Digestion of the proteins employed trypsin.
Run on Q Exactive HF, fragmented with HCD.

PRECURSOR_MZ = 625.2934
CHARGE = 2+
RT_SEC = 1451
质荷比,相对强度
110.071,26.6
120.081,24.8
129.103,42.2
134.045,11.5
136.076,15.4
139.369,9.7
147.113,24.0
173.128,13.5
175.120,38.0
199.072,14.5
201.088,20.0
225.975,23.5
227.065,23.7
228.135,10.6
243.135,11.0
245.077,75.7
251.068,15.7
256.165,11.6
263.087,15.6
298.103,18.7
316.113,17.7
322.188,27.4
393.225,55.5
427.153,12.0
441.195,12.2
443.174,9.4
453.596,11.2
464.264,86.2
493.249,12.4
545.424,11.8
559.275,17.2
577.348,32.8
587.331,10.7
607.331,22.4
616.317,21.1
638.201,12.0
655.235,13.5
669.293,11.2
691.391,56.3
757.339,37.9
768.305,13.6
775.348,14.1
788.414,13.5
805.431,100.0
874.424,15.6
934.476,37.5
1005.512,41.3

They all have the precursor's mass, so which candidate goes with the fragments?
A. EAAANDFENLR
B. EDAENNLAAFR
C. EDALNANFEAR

Answer: B

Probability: 99%
Fragment annotation: 120.081: immonium F | 175.120: y1 | 201.088: internal AE | 227.065: b2-H2O | 228.135: internal NL | 245.077: b2 | 256.165: internal LAA | 298.103: b3-H2O | 316.113: b3 | 322.188: y2 | 393.225: y3 | 464.264: y4 | 577.348: y5 | 655.235: b6-H2O | 691.391: y6 | 788.414: y7-NH3 | 805.431: y7 | 934.476: y8 | 1005.512: y9